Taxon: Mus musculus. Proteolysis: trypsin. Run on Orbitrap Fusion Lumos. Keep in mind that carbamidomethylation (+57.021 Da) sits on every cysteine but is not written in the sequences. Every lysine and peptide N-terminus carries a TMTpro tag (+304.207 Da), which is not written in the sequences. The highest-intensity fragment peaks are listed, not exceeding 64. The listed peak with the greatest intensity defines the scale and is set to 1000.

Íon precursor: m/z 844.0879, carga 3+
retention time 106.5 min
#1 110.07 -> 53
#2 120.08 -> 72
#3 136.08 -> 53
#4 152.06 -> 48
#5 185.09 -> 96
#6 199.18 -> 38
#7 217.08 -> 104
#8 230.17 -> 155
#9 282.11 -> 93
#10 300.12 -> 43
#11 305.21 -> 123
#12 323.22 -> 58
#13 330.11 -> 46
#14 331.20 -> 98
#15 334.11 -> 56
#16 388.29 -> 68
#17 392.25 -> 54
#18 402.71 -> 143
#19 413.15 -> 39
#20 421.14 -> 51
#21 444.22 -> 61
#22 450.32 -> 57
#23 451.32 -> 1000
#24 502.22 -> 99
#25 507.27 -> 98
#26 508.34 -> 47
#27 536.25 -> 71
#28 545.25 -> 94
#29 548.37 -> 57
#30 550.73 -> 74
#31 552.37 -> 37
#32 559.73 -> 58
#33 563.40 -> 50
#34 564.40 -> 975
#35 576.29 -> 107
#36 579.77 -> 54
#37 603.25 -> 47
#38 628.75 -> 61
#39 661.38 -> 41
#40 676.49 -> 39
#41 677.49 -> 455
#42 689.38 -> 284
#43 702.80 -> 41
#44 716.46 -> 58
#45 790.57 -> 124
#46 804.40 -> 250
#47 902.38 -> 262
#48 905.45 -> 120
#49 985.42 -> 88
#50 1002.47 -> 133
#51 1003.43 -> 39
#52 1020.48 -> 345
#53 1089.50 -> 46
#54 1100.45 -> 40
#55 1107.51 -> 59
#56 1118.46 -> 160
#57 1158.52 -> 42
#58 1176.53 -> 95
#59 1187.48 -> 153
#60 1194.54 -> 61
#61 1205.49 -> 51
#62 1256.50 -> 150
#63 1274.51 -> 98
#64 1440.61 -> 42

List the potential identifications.
SDS[+79.9663]LDTDSSMDTTLILK [near certain]

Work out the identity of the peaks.
451.32 = y1, 564.40 = y2, 677.49 = y3, 1020.48 = b7-H3PO4, 689.38 = b4-H3PO4, 902.38 = b5, 804.40 = b5-H3PO4, 1118.46 = b7, 1187.48 = b8-H2O, 790.57 = y4, 305.21 = tag ion, 905.45 = b6-H3PO4, 576.29 = b3-H3PO4, 217.08 = internal DT, 1274.51 = b9-H2O, 507.27 = b2, 985.42 = b6-H2O, 1194.54 = b9-H3PO4, 1107.51 = b8-H3PO4, 334.11 = internal SMD, 392.25 = b1, 1205.49 = b8, 421.14 = internal DSSM, 1440.61 = b11-H3PO4, 1100.45 = b7-H2O, 1003.43 = b6

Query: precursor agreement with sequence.
The error is 0.0 ppm relative to the theoretical m/z of 844.0879.

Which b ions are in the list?
b1, b2, b5, b6, b7 and b8.

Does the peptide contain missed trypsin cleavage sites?
Count: 0.

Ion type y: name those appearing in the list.
y1, y2, y3 and y4.